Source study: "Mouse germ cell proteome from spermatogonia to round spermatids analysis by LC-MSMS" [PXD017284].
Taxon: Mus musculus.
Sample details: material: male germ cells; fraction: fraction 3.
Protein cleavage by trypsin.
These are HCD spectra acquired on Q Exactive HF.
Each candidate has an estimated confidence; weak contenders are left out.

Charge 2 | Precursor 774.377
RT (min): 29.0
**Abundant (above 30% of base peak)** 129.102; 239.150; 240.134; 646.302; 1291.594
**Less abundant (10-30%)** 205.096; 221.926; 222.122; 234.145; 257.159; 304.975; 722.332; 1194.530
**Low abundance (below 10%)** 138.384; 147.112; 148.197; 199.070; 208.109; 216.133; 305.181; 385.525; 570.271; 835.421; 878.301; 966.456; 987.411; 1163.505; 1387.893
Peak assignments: 147.112 -> y1 +K, 234.145 -> y2 +S, 305.181 -> y3 +A, 722.332 -> y7, 835.421 -> y8 +L, 966.456 -> y9 +M, 1194.530 -> y11 +PM, 1291.594 -> y12 +P, 646.302 -> y12 2+, 257.159 -> b2 +KQ, 129.102 -> y1-H2O, 216.133 -> y2-H2O, 239.150 -> b2-H2O, 240.134 -> b2-NH3
Top candidate: KQPPMMLNSSEASK
Estimated confidence: almost certain, 99%
Mods: none
Monoisotopic mass: 1546.7483 Da
Explained intensity: 75%
Bond coverage: 8 of 13
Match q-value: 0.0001
Protein match: Kinesin-like protein KIF11 (Kif11, Q6P9P6)
Taxon: Mus musculus
Observed mass: 1546.739 Da
Order not shown by the fragments: K1-Q2, P4-M5, N8-E11